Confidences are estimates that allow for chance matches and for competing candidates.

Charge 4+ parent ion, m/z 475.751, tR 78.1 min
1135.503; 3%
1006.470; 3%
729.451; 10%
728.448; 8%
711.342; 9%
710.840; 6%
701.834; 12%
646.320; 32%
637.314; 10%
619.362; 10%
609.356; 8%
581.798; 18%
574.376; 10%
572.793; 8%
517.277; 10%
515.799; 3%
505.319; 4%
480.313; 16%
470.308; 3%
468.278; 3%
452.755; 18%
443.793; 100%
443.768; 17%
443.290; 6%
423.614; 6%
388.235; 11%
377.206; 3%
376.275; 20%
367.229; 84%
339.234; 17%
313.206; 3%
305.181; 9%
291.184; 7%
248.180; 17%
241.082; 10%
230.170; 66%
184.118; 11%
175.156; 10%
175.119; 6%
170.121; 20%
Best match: [TMT6plex]-HLEEEEERNEK[TMT6plex] - 0.99
Modifications: a TMT 6/10/11-plex tag on the N-terminus and a TMT 6/10/11-plex tag on K11
Elemental formula: C74[13C]8H132N20[15N]2O29
Theoretical neutral mass: 1898.9740 Da
Protein: SLIT and NTRK-like protein 6 (SLITRK6, Q9H5Y7)
Organism: Homo sapiens
Neutral mass: 1898.975 Da
Matched peaks: 367.229 is b1 | 230.170 is whole tag | 646.320 is y8²⁺ | 376.275 is y1 | 581.798 is y7²⁺ | 452.755 is y5²⁺ | 339.234 is a1 | 480.313 is b2 | 701.834 is y9-H2O²⁺ | 388.235 is y4²⁺ | 184.118 is b1²⁺ | 517.277 is y6²⁺ | 637.314 is y8-H2O²⁺ | 619.362 is y3 | 711.342 is y9²⁺ 13C | 305.181 is b3²⁺ | 609.356 is b3 | 572.793 is y7-H2O²⁺ | 710.840 is y9²⁺ | 505.319 is y2

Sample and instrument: Derived from Homo sapiens. The sample: material: lung tissue; clinical group: never-smoker lung adenocarcinoma without EGFR or ALK alteration; extract: tryptic peptides, high-pH reversed-phase fraction, global proteome; fraction: 24. The protein sample was treated with trypsin for digestion. The measurements used Q Exactive as the mass spectrometer and HCD for fragmentation.